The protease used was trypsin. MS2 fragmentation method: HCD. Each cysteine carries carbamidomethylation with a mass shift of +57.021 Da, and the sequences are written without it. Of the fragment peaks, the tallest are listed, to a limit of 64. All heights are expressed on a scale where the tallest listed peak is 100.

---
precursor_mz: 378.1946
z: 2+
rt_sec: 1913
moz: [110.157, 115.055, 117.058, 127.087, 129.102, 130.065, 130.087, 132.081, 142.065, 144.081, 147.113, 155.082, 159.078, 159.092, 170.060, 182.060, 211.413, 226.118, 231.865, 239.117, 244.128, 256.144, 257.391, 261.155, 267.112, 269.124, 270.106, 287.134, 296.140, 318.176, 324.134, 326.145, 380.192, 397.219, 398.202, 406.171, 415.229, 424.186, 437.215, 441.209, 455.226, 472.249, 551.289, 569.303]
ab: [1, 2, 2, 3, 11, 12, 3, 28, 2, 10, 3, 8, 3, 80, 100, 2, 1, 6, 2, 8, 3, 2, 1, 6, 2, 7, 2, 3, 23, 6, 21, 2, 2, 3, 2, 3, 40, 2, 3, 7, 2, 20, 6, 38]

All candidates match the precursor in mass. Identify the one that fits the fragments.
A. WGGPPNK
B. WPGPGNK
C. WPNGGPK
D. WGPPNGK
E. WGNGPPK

WPGPGNK, labeled B.

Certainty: 99%
Ions assigned: 147.113 -> y1, 261.155 -> y2, 318.176 -> y3, 415.229 -> y4, 472.249 -> y5, 569.303 -> y6, 129.102 -> y1-H2O, 130.087 -> y1-NH3, 244.128 -> y2-NH3, 397.219 -> y4-H2O, 398.202 -> y4-NH3, 455.226 -> y5-NH3, 256.144 -> a2, 127.087 -> int(PG-CO), 155.082 -> int(PG), 269.124 -> int(PGN), 326.145 -> int(GPGN), 159.092 -> Imm-W